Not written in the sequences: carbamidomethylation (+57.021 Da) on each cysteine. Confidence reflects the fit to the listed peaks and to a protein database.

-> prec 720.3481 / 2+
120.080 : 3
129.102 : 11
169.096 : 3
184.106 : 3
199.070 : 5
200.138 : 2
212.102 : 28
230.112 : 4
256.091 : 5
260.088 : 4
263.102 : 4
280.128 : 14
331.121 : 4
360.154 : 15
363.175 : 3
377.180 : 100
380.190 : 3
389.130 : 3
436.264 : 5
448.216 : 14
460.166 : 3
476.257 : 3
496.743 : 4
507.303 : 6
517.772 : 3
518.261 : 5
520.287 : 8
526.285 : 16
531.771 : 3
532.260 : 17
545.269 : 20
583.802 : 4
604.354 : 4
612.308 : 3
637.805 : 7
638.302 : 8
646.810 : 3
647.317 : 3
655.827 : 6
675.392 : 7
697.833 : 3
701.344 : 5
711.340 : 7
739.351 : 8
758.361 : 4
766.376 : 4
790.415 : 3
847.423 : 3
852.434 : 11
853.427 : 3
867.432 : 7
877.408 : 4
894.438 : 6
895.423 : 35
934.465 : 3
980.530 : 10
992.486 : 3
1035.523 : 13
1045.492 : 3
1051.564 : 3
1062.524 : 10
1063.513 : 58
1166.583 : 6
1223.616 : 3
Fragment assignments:
  280.128 y2 +NF
  377.180 y3 +P
  448.216 y4 +A
  545.269 y5 +P
  739.351 y7 +GH
  852.434 y8 +I
  980.530 y9 +K
  1051.564 y10 +A
  526.285 y10^2
  701.344 b7
  758.361 b8 +G
  895.423 b9 +H
  992.486 b10 +P
  496.743 b10^2
  1063.513 b11 +A
  532.260 b11^2
  637.805 b13^2 +PN
  263.102 y2-NH3
  360.154 y3-NH3
  517.772 y10-NH3^2
  646.810 y13-NH3^2
  877.408 b9-H2O
  1035.523 a11
  711.340 precursor-H2O^2
  169.096 int(PA)
  184.106 int(PN-CO)
  200.138 int(AK)
  212.102 int(PN)
  363.175 int(GHPA)
  380.190 int(PAPN)
  436.264 int(KIGH)
  120.080 immonium F
  638.302 b13^2+i
  647.317 y13-NH3^2+i
Likeliest peptide: [Carbamyl]-SSGNAKIGHPAPNF (confidence 0.90)
Modified residues: carbamylation on the N-terminus | Mass error: -9.5 ppm | Species: Homo sapiens

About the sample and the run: Derived from Homo sapiens. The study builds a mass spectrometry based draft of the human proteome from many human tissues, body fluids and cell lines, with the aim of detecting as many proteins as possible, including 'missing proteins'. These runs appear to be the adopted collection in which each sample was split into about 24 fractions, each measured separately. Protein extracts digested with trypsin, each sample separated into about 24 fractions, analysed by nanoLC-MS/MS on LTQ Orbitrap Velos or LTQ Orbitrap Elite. How were the ions fragmented? By HCD.